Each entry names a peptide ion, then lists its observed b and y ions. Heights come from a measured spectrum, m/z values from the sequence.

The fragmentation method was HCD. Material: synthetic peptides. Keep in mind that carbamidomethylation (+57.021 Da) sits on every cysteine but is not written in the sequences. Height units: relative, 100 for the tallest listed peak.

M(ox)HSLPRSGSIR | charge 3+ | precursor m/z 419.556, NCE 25
175.119 4 y1
285.102 11 b2
372.134 2 b3
386.725 12 y7^2
432.257 1 y4
443.267 13 y8^2
485.232 1 b9^2
486.783 100 y9^2
519.289 3 y5
555.312 23 y10^2

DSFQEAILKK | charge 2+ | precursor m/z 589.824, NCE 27
147.113 35 y1
203.066 24 b2
275.208 34 y2
350.135 8 b3
388.292 34 y3
415.261 14 y7^2
478.193 11 b4
488.795 100 y8^2
501.376 18 y4
532.311 65 y9^2
572.413 45 y5
607.236 11 b5
678.273 24 b6
701.456 87 y6
791.357 17 b7
829.514 80 y7
904.441 8 b8
976.583 31 y8

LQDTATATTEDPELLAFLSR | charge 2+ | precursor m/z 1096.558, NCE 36
175.119 9 y1
242.150 15 b2
262.151 7 y2
357.177 11 b3
375.235 5 y3
458.225 3 b4
522.303 8 y4
529.262 2 b5
593.341 10 y5
706.425 6 y6
819.509 10 y7
948.551 2 y8
1045.604 100 y9
1160.631 7 y10
1289.674 6 y11
1390.721 7 y12
1491.769 10 y13
1562.806 5 y14
1663.854 5 y15
1734.891 2 y16

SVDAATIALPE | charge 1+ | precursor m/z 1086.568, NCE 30
245.113 97 y2
302.135 33 b3
373.172 61 b4
444.209 64 b5
545.257 67 b6
658.341 55 b7
729.378 100 b8

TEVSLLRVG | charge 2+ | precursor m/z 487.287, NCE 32
231.098 72 b2
330.166 4 b3
331.209 8 y3
444.293 19 y4
557.377 19 y5
644.409 91 y6
743.477 100 y7
872.520 6 y8

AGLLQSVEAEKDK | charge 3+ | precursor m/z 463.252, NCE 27
129.066 12 b2
147.113 5 y1
242.150 55 b3
262.140 6 y2
295.661 3 y5^2
355.234 8 b4
360.182 3 y6^2
390.235 8 y3
409.716 4 y7^2
453.232 21 y8^2
483.293 2 b5
517.262 53 y9^2
519.277 7 y4
570.325 4 b6
573.804 100 y10^2
590.314 20 y5
630.346 28 y11^2
658.856 69 y12^2
719.357 32 y6
818.425 11 y7
905.457 42 y8
1033.516 9 y9
1146.600 2 y10

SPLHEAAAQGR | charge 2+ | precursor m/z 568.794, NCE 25
175.119 6 y1
185.092 9 b2
298.176 8 b3
360.199 6 y3
420.210 100 y8^2
431.236 10 y4
435.235 23 b4
476.752 53 y9^2
502.273 19 y5
525.278 30 y10^2
564.278 26 b5
573.310 51 y6
635.315 12 b6
702.353 58 y7
706.352 7 b7
777.389 5 b8
839.412 34 y8
952.496 18 y9
962.469 6 b10

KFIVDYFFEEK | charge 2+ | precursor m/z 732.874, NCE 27
147.113 21 y1
276.171 32 b2
389.255 39 b3
405.198 14 y3
488.323 25 b4
552.266 21 y4
603.350 21 b5
699.335 18 y5
766.413 7 b6
862.398 35 y6
913.482 11 b7
977.425 51 y7
1060.550 9 b8
1076.494 70 y8
1189.578 100 y9
1318.635 11 b10
1336.646 61 y10

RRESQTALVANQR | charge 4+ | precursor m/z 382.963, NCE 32
175.119 16 y1
221.630 2 b3^2
265.146 2 b4^2
303.178 13 y2
313.210 1 b2
329.175 6 b5^2
379.699 38 b6^2
415.217 100 b7^2
417.220 39 y3
471.759 78 b8^2
488.258 73 y4
521.294 12 b9^2
529.284 2 b4
556.812 1 b10^2
587.326 18 y5
700.410 3 y6
758.390 1 b6
829.427 7 b7
942.512 3 b8

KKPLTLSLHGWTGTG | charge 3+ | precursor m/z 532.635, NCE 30
129.102 100 b2^2
177.087 38 y2
234.108 4 y3
257.197 25 b2
341.237 1 b6^2
467.334 1 b4
509.824 5 b9^2
538.335 5 b10^2
568.382 3 b5
631.374 26 b11^2
681.466 3 b6
681.898 13 b12^2
710.409 62 b13^2
760.933 9 b14^2
768.498 1 b7
915.432 1 y9
1018.641 2 b9
1075.662 2 b10

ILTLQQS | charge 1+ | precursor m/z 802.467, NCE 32
106.050 3 y1
227.175 60 b2
234.108 31 y2
328.223 100 b3
362.167 29 y3
441.307 16 b4
475.251 7 y4
569.366 18 b5
576.299 6 y5
697.424 8 b6

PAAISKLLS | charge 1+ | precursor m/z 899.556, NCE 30
169.097 8 b2
240.134 58 b3
353.218 40 b4
440.250 25 b5
460.313 9 y4
547.345 12 y5
568.345 54 b6
681.429 100 b7
794.513 61 b8

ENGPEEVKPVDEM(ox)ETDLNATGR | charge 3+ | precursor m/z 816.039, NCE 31
175.119 13 y1
232.140 20 y2
244.093 15 b2
301.114 5 b3
333.188 25 y3
404.225 34 y4
518.268 74 y5
562.256 3 y10^2
631.352 78 y6
684.291 3 y12^2
746.379 89 y7
755.321 4 b7
782.351 30 y14^2
846.399 28 y15^2
847.427 100 y8
895.933 7 y16^2
960.454 9 y17^2
976.469 56 y9
1024.976 5 y18^2
1073.502 8 y19^2
1079.537 3 b10
1102.013 11 y20^2
1123.505 12 y10
1194.564 3 b11
1252.547 7 y11
1367.574 9 y12
1563.696 20 y14
1691.791 3 y15

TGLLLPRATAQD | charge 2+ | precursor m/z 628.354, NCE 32
134.045 2 y1
159.076 8 b2
262.103 3 y2
272.160 44 b3
385.245 18 b4
498.329 4 b5
758.379 100 y7
871.463 41 y8
923.567 3 b9
984.547 30 y9
994.604 9 b10
1097.631 2 y10
1154.653 1 y11